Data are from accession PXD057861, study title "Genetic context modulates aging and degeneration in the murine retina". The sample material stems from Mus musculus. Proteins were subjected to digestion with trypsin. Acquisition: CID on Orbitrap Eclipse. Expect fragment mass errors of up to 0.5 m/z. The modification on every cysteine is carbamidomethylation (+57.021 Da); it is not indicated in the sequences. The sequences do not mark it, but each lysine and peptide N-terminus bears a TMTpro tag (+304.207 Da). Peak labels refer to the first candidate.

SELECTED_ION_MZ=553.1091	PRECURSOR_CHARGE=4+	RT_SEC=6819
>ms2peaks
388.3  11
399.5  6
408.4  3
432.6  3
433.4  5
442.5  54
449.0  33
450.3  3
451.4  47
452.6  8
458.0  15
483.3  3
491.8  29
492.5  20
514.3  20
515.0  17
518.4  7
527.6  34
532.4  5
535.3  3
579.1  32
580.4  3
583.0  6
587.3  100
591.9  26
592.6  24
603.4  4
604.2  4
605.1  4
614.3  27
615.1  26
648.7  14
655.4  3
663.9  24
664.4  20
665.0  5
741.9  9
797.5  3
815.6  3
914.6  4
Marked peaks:
- 451.4: y1 +K
- 442.5: y2^2+ +K
- 491.8: y3^2+ +V
- 527.6: y4^2+ +A
- 648.7: y6^2+ +LE
- 741.9: y8^2+ +SV
- 518.4: b2 +VN
- 815.6: b5 +PLS
- 914.6: b6 +V
- 458.0: b6^2+
- 514.3: b7^2+ +L
- 579.1: b8^2+ +E
- 614.3: b9^2+ +A
- 663.9: b10^2+ +V
- 797.5: b5-H2O
- 449.0: b6-H2O^2+
- 587.3: a3
- 452.6: y1 isotope
Leading candidate: VNPLSVLEAVKK (confidence 99%)
Calculated mass: 2208.4027 Da; Error: +2.1 ppm; Protein match: Peroxiredoxin-like 2A (Prxl2a, Q9CYH2); Taxon: Mus musculus; Observed mass: 2208.407 Da